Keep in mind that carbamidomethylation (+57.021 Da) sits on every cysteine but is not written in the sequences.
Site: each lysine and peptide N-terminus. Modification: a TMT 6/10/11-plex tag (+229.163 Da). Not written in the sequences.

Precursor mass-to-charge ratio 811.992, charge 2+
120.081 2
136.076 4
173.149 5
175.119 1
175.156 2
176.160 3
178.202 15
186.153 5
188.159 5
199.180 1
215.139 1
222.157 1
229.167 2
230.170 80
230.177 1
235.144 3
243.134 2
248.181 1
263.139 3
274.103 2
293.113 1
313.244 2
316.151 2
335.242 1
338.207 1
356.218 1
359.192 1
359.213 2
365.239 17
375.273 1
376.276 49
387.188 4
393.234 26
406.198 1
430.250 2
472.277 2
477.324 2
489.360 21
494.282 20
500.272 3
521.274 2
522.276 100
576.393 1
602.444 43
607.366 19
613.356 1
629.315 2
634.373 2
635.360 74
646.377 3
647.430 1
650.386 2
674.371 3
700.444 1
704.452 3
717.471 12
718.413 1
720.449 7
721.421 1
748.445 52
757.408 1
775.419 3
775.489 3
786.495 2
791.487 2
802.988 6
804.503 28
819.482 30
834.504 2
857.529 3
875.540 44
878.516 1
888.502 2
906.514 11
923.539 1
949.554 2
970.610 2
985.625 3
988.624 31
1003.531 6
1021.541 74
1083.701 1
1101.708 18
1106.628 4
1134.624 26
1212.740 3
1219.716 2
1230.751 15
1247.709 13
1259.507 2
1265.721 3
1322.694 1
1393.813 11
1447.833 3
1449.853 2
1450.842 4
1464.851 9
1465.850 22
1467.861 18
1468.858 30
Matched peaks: imm(Y) (136.076) | EI-CO internal (215.139) | cleaved tag (230.170) | EI internal (243.134) | ASD internal (274.103) | SDL internal (316.151) | EII-H2O internal (338.207) | EII internal (356.218) | a1 (365.239) | y1 (376.276) | IASD internal (387.188) | b1 (393.234) | y2 (489.360) | a2 (494.282) | b2 (522.276) | y3 (602.444) | a3 (607.366) | b3 (635.360) | y4-NH3 (700.444) | y4 (717.471) | a4 (720.449) | b4 (748.445) | y5-H2O (786.495) | a5 (791.487) | precursor-H2O++ (802.988) | y5 (804.503) | b5 (819.482) | y6-H2O (857.529) | y6 (875.540) | a6 (878.516) | b6-H2O (888.502) | b6 (906.514) | y7-H2O (970.610) | y7 (988.624) | b7-H2O (1003.531) | b7 (1021.541) | y8-H2O (1083.701) | y8 (1101.708) | a8 (1106.628) | b8 (1134.624) | y9-H2O (1212.740) | a9 (1219.716) | y9 (1230.751) | b9 (1247.709)
Suggested sequence: YEIIASDLLK
Assignment confidence: firm
Other contenders: none in contention
Theoretical neutral mass: 1621.9697 Da
Matched intensity: 80%
Backbone bonds with an ion: 9 of 9
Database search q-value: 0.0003
Measured neutral mass: 1621.969 Da
Order not fixed by the main ion series: none

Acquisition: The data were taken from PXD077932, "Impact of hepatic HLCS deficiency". The sample was prepared from Mus musculus. Recorded for this sample: run type: fraction series; material: liver; genotype: Hlcs floxed; time: 24 h fasted; tmt mix: eGFP-injected control and iCre-injected Hlcs liver knockout; fraction: 8. Cleavage enzyme: trypsin. Note that the data were acquired on Orbitrap Fusion Lumos with HCD fragmentation.